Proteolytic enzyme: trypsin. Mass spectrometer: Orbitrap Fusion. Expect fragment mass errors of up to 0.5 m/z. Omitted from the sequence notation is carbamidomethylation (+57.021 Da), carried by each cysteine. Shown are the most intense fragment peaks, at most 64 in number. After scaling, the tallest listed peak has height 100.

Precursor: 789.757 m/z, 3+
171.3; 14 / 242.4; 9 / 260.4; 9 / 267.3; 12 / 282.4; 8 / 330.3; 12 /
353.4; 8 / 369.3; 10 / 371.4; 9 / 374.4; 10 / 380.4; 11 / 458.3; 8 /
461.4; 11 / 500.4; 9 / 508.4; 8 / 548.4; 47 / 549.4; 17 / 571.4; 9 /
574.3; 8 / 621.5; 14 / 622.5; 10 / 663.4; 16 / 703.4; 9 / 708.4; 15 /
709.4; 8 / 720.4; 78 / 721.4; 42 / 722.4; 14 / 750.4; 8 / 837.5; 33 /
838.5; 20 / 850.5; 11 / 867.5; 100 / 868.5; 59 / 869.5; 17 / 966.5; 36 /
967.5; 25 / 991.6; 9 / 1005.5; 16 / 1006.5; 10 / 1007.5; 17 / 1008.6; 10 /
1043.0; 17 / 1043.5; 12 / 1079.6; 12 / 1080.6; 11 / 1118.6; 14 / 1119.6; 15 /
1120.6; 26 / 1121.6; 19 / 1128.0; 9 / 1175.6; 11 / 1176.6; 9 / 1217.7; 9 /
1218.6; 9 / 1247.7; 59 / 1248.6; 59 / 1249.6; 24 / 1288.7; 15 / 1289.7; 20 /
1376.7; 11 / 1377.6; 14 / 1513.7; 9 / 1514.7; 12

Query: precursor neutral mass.
2366.249 Da; that is (m/z − 1.00728) times 3.

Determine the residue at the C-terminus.
K = lysine.

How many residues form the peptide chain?
22 residues in total.

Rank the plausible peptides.
LGISEIQLHEPALVFGDSSNLK, probability 0.99

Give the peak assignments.
171.3,b2
260.4,y2
371.4,b4
374.4,y3
461.4,y4
500.4,b5
548.4,y5
549.4,y5+i
663.4,y6
703.4,y7-NH3
720.4,y7
721.4,y7+i
837.5,b8-NH3
838.5,b8-NH3+i
850.5,y8-NH3
867.5,y8
868.5,y8+i
966.5,y9
967.5,y9+i
991.6,b9
1043.0,y19(2+)
1079.6,y10
1120.6,b10
1121.6,b10+i
1128.0,y21(2+)
1217.7,b11
1247.7,y12
1248.6,y12+i
1288.7,b12
1376.7,y13
1513.7,y14